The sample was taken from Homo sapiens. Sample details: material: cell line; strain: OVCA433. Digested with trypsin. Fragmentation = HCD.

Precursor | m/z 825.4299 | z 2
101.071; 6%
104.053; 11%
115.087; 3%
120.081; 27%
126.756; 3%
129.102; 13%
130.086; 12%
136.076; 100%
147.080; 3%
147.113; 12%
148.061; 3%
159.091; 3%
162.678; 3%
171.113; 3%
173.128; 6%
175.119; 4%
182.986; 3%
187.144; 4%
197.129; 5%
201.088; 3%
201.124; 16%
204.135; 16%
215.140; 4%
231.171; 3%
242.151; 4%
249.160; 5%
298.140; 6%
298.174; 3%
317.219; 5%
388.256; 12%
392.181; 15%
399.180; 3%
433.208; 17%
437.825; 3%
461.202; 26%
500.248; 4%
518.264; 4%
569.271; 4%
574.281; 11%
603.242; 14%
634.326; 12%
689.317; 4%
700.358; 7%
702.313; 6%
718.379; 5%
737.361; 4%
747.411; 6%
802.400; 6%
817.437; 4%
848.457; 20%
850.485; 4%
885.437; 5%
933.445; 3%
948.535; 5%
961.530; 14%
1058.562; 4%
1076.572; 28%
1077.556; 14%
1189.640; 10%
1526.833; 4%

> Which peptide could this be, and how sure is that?
[Gln->pyro-Glu]-QSVYLDLTLDMALGK (prob. 0.99)

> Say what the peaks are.
- 136.076: Imm-Y
- 1076.572: y10
- 461.202: b4
- 848.457: y8
- 433.208: a4
- 204.135: y2
- 392.181: YLD internal
- 961.530: y9
- 129.102: y1-H2O
- 634.326: y6
- 388.256: y4
- 147.113: y1
- 130.086: y1-NH3
- 104.053: Imm-M
- 574.281: b5
- 1189.640: y11
- 101.071: Imm-Q
- 747.411: y7
- 298.140: b3
- 802.400: b7
- 317.219: y3
- 197.129: LT-H2O internal
- 885.437: b8-H2O
- 689.317: b6
- 187.144: LT-CO internal
- 1058.562: y10-H2O
- 242.151: ALG internal
- 215.140: LT internal
- 171.113: LG internal

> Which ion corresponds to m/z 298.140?
m/z 298.140, ion b3, the first 3 residues (QSV), charge 1+.